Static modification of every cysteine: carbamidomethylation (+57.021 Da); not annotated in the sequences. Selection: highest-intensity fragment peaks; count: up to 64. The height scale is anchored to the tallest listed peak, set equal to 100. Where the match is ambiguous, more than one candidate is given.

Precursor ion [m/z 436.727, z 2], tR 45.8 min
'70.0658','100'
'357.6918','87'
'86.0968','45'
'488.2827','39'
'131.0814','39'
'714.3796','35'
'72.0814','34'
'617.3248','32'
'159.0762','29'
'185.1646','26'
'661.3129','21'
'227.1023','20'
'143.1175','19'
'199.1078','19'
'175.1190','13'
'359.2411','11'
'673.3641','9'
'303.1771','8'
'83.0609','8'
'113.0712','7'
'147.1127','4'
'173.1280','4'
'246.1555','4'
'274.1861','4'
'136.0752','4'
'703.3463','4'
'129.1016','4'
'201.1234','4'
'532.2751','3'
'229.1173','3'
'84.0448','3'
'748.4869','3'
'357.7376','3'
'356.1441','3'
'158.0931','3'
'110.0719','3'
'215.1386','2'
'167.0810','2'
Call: ASPEELAR 99%
Mods: none
Explained intensity: 73%
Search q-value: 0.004
Neutral mass: 871.439 Da
What each peak is:
'70.0658','100' = immonium P
'357.6918','87' = y6^2
'86.0968','45' = immonium L/I
'488.2827','39' = y4
'131.0814','39' = a2
'714.3796','35' = y6
'72.0814','34' = ?
'617.3248','32' = y5
'159.0762','29' = b2
'185.1646','26' = ?
'661.3129','21' = ?
'227.1023','20' = int PE
'143.1175','19' = ?
'199.1078','19' = int PE-CO
'175.1190','13' = y1
'359.2411','11' = y3
'673.3641','9' = ?
'303.1771','8' = ?
'83.0609','8' = ?
'113.0712','7' = ?
'147.1127','4' = ?
'173.1280','4' = ?
'246.1555','4' = y2
'274.1861','4' = ?
'136.0752','4' = ?
'703.3463','4' = ?
'129.1016','4' = ?
'201.1234','4' = ?
'532.2751','3' = ?
'229.1173','3' = ?
'84.0448','3' = immonium E-H2O
'748.4869','3' = ?
'357.7376','3' = ?
'356.1441','3' = int PEE
'158.0931','3' = y1-NH3
'110.0719','3' = ?
'215.1386','2' = ?
'167.0810','2' = ?

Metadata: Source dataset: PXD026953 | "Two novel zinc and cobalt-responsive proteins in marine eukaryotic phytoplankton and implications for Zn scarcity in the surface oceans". Enzymatic digestion was performed using trypsin. Instrument: Q Exactive.